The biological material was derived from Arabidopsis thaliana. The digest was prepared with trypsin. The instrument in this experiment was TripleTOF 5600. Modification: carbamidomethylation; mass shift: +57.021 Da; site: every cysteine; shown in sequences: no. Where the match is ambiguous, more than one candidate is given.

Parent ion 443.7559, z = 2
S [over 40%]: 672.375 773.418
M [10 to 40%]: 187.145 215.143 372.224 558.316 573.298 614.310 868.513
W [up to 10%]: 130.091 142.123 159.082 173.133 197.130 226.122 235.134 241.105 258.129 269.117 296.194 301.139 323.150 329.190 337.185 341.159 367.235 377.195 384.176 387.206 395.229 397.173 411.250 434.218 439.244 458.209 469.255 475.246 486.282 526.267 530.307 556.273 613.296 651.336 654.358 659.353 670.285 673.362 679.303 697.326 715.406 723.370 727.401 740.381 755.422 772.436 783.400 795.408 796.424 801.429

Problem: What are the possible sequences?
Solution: ITVSNPQK
Match probability: 0.98

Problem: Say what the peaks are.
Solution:
ion	m/z
a2+	187.145
b2-H2O+	197.130
b2+	215.143
b3-H2O+	296.194
y3+	372.224
y7++	387.206
y5-NH3+	556.273
y5+	573.298
y6-H2O+	654.358
y6+	672.375
b7-NH3+	723.370
b7+	740.381
y7+	773.418

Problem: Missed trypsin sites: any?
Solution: Count: 0.

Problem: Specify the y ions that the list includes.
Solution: y3, y5, y6 and y7.

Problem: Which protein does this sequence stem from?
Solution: Sorting nexin 2A (SNX2A, Q8L5Z7), residues 155 to 162; it is shared, with other genes numbering 4.

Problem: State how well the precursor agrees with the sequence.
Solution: The calculated value is m/z 443.7533, and the resulting error is +5.9 ppm.